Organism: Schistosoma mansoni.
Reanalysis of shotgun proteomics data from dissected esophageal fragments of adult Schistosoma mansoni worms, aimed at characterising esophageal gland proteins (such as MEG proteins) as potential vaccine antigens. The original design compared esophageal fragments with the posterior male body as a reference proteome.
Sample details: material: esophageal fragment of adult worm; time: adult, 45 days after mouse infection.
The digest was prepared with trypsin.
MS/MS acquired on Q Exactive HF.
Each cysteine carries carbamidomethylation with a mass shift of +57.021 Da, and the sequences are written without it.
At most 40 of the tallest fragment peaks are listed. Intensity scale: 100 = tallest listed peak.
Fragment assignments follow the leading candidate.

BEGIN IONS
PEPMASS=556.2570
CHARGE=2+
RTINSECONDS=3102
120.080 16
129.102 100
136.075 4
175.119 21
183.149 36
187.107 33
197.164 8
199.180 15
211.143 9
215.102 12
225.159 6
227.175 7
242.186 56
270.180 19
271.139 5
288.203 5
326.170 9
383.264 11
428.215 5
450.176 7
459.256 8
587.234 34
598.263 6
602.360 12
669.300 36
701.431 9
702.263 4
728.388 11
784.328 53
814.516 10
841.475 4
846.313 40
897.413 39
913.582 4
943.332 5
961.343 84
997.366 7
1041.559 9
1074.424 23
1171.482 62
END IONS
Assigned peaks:
m/z 175.119: y1+ +R
m/z 598.263: y4+ +MYE
m/z 669.300: y5+ +A
m/z 784.328: y6+ +D
m/z 897.413: y7+ +I
m/z 215.102: b2+ +DV
m/z 187.107: a2+
m/z 136.075: imm Y
ID: DVIDAMYER
Match probability: 99%
Modifications: none
Chemical formula: C47H74N12O17S
Cleavages seen: 5 of 8
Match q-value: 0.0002
Source protein: cAMP-dependent protein kinase type II regulatory subunit (G4LV34)
Residues: 130-138
Observed mass: 1110.499 Da
Further peaks fit a co-eluting peptide: QAVLVLINSR, 2+, precursor 556.84. Ions: y5+ 602.360, y6+ 701.431, y7+ 814.516, y8+ 913.582